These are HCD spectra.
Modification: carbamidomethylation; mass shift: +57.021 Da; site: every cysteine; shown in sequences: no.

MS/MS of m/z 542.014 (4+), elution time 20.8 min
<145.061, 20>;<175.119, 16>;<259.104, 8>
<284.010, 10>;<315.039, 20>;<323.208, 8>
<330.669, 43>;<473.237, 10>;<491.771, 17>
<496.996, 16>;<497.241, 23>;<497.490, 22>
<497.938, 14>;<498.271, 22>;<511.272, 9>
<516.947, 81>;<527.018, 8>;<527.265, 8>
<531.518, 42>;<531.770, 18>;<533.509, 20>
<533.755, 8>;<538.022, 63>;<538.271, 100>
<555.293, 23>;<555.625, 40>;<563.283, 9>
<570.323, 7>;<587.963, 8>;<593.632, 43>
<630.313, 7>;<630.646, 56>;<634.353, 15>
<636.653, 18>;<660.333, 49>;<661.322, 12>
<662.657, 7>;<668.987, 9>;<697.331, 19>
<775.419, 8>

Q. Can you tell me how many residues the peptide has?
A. 20 residues long.

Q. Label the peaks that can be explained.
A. y1 175.119, y5 563.283, y6 660.333, y6++ 330.669, y9++ 491.771, y13+++ 497.938, y14+++ 516.947, y15+++ 555.293, y16+++ 593.632, b2 145.061, b3 259.104, internal PPK 323.208, y13+++ iso1 498.271, y15+++ iso1 555.625

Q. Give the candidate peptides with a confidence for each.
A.
* SGNQDDGPQQRPPKPGGHHR [0.99]